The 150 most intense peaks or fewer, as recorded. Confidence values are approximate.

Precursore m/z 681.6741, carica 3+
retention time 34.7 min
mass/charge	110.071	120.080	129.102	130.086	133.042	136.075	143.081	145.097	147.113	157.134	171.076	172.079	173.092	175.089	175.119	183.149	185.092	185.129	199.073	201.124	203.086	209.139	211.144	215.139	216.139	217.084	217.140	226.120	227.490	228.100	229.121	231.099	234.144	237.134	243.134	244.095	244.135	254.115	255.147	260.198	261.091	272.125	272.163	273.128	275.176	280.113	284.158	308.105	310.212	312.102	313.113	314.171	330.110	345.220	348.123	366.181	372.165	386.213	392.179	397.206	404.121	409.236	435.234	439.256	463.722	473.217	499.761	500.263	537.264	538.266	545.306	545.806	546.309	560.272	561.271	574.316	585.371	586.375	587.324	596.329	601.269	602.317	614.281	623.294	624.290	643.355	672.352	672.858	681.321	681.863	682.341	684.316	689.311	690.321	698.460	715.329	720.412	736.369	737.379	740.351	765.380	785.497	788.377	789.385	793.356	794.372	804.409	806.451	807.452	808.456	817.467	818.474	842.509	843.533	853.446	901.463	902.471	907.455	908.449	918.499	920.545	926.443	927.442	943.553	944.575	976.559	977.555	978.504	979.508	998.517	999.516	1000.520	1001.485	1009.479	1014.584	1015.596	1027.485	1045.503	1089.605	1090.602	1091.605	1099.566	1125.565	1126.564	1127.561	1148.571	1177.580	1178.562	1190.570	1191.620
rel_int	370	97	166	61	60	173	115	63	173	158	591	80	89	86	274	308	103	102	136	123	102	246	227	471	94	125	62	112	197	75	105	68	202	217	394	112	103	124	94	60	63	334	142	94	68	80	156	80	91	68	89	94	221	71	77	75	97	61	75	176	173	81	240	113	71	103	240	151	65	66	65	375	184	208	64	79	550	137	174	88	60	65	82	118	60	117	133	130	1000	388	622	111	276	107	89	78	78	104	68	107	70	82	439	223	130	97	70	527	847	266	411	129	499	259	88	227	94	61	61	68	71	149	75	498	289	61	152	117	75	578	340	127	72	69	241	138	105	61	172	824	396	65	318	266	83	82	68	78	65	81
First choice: LEAYHTQTTPLVEYYSK
Confidence: very high
PTMs: none
Error: +0.4 ppm
Backbone bonds with an ion: 11 of 16
Species: Bos taurus
Neutral mass: 2042.000 Da
Peak identities:
Imm-H 110.071
y1-H2O 129.102
y1-NH3 130.086
Imm-Y 136.075
y1 147.113
a2 215.139
y2 234.144
b2 243.134
b2 M+1 244.135
y4-NH3²⁺ 272.125
int(PLV) 310.212
b3 314.171
int(AYH) 372.165
int(VEY) 392.179
y3 397.206
int(PLVE) 439.256
b8-H2O²⁺ 463.722
y8²⁺ 499.761
y8²⁺ M+1 500.263
y4 560.272
y4 M+1 561.271
int(PLVEY) 602.317
y5 689.311
int(PLVEYY) 765.380
y6 788.377
y6 M+1 789.385
y7 901.463
y7 M+1 902.471
b8-H2O 926.443
b8-H2O M+1 927.442
y8 998.517
y8 M+1 999.516
y8 M+2 1000.520
b9-H2O 1027.485
b9 1045.503
y9 1099.566

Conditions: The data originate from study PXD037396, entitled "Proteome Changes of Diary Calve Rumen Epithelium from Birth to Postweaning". The sample originates from Bos taurus. The digesting enzyme was trypsin. Mass spectrometer Q Exactive HF, fragmentation HCD.